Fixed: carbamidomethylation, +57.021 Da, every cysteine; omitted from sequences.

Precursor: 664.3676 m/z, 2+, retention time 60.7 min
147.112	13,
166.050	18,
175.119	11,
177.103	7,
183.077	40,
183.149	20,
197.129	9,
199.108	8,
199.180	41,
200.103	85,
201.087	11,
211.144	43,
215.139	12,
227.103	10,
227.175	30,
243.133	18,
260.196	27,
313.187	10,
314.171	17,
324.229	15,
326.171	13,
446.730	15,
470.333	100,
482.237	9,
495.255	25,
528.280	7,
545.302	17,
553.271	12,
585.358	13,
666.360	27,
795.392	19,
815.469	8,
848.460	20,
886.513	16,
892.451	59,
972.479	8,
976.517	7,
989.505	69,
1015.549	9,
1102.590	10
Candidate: AQLEAMVDPLIK
Confidence: 0.99
Modifications: none
Theoretical neutral mass: 1326.7217 Da
Precursor mass error: -0.8 ppm
Intensity explained: 43%
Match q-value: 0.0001
Protein: Iron-sulfur cluster biogenesis chaperone, mitochondrial (MMYC01_204400, A0A175WA11)
Organism: Madurella mycetomatis
Measured neutral mass: 1326.721 Da
Order taken from the database: A1-Q2, M6-V7, P9-L10
Peak annotations:
y1	147.11
b2-NH3	183.08
b2	200.10
y2	260.20
b3	313.19
internal LEA	314.17
internal PLI	324.23
internal DPL	326.17
y4	470.33
b5-H2O	495.26
y5	585.36
y7	815.47
y8	886.51
y9	1015.55

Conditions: Derived from Madurella mycetomatis. The sample: strain: MM55; material: mycelia; treatment: iron limitation; time: 7 days; medium: iron-deplete yeast nitrogen base with glucose and glutamine, pH 6.5; extract: SDS lysate, FASP tryptic digest. Cleaved with trypsin. The peptide ions were fragmented by HCD; the mass spectrometer was Q Exactive.